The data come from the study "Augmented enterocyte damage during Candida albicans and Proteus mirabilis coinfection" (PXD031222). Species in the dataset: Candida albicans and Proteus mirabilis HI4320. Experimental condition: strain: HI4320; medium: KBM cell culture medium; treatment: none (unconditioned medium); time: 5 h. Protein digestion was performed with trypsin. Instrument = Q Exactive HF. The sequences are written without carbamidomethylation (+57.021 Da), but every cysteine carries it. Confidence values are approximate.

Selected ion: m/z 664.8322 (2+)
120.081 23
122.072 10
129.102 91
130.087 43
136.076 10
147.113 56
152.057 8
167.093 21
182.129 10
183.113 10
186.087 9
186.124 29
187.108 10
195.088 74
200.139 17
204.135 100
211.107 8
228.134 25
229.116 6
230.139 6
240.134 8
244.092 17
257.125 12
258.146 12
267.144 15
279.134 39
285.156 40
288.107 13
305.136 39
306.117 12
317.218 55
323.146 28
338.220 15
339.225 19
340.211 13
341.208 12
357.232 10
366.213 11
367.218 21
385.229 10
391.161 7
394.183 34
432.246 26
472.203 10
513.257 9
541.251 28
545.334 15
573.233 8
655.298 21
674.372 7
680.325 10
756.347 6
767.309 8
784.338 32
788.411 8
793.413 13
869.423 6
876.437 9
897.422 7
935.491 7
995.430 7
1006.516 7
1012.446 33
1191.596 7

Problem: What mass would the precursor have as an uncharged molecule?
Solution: The expression (m/z − 1.00728) × 2 evaluates to 1327.650 Da.

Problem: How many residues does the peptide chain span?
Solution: It contains 12 residues.

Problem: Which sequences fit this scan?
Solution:
- HGQAFNELDLGK [very strong, 99%]

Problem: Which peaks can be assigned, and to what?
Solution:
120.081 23 imm. F
122.072 10 unassigned
129.102 91 y1-H2O
130.087 43 y1-NH3
136.076 10 unassigned
147.113 56 y1
152.057 8 unassigned
167.093 21 a2
182.129 10 unassigned
183.113 10 unassigned
186.087 9 GQ internal
186.124 29 y2-H2O
187.108 10 y2-NH3
195.088 74 b2
200.139 17 unassigned
204.135 100 y2
211.107 8 unassigned
228.134 25 unassigned
229.116 6 LD internal
230.139 6 unassigned
240.134 8 unassigned
244.092 17 NE internal
257.125 12 GQA internal
258.146 12 unassigned
267.144 15 unassigned
279.134 39 unassigned
285.156 40 unassigned
288.107 13 unassigned
305.136 39 b3-H2O
306.117 12 b3-NH3
317.218 55 y3
323.146 28 b3
338.220 15 unassigned
339.225 19 unassigned
340.211 13 unassigned
341.208 12 unassigned
357.232 10 unassigned
366.213 11 unassigned
367.218 21 unassigned
385.229 10 unassigned
391.161 7 FNE internal
394.183 34 b4
432.246 26 y4
472.203 10 NELD internal
513.257 9 a5
541.251 28 b5
545.334 15 y5
573.233 8 unassigned
655.298 21 b6
674.372 7 y6
680.325 10 unassigned
756.347 6 a7
767.309 8 b7-NH3
784.338 32 b7
788.411 8 y7
793.413 13 unassigned
869.423 6 a8
876.437 9 unassigned
897.422 7 b8
935.491 7 y8
995.430 7 b9-NH3
1006.516 7 y9
1012.446 33 b9
1191.596 7 y11

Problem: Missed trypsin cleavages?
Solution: None were missed.

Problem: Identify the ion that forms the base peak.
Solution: The peak at m/z 204.135 is y2: the last 2 residues (GK), charge 1+.